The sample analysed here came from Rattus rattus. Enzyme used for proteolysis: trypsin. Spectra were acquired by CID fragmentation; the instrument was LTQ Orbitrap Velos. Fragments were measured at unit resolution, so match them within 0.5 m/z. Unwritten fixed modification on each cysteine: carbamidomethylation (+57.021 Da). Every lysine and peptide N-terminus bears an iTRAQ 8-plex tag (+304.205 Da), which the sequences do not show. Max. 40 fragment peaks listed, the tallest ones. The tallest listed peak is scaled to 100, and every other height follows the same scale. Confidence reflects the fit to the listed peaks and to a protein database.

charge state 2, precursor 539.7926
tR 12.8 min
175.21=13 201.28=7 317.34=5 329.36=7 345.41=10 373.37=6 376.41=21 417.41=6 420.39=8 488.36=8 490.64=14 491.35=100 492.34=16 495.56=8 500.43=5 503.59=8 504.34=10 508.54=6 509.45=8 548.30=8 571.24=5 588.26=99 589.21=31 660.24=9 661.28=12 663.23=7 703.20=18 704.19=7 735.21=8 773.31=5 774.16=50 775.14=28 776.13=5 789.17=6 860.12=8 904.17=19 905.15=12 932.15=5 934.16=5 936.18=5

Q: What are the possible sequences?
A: ADGIQDR
Confidence in the match: very high, 98%
Next best: -

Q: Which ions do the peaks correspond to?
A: y1 = 175.21, y5 = 588.26, y6 = 703.20, b1 = 376.41, b2 = 491.35, b3 = 548.30, b4 = 661.28, y5-NH3 = 571.24, b2 iso1 = 492.34, y5 iso1 = 589.21, y6 iso1 = 704.19

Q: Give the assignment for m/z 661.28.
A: That's b4 at m/z 661.28, in other words the first 4 residues (ADGI), charge 1+.

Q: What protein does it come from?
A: Sorting nexin (Snx18, D3ZZ38, Rattus norvegicus), residues 554 to 560.